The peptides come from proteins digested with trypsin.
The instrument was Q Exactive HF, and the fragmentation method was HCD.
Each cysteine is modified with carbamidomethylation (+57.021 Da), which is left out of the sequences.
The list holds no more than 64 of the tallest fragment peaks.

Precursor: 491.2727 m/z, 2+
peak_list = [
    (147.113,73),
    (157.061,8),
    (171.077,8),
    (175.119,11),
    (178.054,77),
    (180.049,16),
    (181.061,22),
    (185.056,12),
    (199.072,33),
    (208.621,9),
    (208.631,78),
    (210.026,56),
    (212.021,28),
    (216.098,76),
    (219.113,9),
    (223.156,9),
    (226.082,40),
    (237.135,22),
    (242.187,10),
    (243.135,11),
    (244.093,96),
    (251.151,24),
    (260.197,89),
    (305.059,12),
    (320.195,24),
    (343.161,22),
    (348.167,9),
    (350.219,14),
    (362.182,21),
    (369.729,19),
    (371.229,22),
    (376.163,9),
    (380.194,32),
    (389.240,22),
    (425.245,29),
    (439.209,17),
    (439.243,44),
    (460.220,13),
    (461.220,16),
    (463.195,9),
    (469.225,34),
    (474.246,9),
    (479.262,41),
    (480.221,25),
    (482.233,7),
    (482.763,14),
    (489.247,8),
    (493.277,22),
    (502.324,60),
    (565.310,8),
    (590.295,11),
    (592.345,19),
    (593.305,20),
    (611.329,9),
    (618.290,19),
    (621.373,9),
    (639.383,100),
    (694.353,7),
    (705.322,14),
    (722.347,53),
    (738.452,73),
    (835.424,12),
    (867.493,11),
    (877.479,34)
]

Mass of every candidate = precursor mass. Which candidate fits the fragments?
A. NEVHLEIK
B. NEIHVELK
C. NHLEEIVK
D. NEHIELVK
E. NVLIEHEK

Answer: A, NEVHLEIK. The b and y ions that match come to 15 for A, 10 for B, 3 for C, 6 for D and 3 for E.

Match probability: 99%
Assignments: 147.113 is y1, 260.197 is y2, 389.240 is y3, 502.324 is y4, 639.383 is y5, 320.195 is y5^2, 738.452 is y6, 369.729 is y6^2, 867.493 is y7, 244.093 is b2, 343.161 is b3, 480.221 is b4, 593.305 is b5, 722.347 is b6, 835.424 is b7, 242.187 is y2-H2O, 371.229 is y3-H2O, 621.373 is y5-H2O, 425.245 is y7-H2O^2, 226.082 is b2-H2O, 463.195 is b4-NH3, 705.322 is b6-NH3, 216.098 is a2, 565.310 is a5, 694.353 is a6, 482.763 is p-NH3^2, 223.156 is int. HL-CO, 237.135 is int. VH, 243.135 is int. LE, 251.151 is int. HL, 350.219 is int. VHL, 362.182 is int. HLE-H2O, 380.194 is int. HLE, 479.262 is int. EVHL, 493.277 is int. HLEI